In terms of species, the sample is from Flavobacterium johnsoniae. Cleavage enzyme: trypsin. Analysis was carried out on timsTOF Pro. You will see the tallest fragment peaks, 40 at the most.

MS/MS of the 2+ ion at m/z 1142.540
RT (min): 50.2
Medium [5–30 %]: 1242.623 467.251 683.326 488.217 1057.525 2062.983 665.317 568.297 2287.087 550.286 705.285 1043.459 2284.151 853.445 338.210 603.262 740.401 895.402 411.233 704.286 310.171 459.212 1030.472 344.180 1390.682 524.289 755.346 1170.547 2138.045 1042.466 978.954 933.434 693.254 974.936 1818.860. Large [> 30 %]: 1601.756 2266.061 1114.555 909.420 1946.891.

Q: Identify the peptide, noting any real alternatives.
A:
#1 [Gln->pyro-Glu]-QIIETDPDFQGGFNTNLTYK	99%

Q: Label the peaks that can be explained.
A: [(310.17, "y2"), (338.21, "b3"), (344.18, "int IET"), (459.21, "int IETD"), (467.25, "b4"), (488.22, "int PDFQ"), (550.29, "b5-H2O"), (568.30, "b5"), (665.32, "b6-H2O"), (683.33, "b6"), (853.45, "y7"), (895.40, "b8"), (909.42, "y16^2+"), (1030.47, "y18^2+"), (1042.47, "b9"), (1057.53, "y9"), (1114.56, "y10"), (1170.55, "b10"), (1242.62, "y11"), (1601.76, "y14"), (1946.89, "y17")]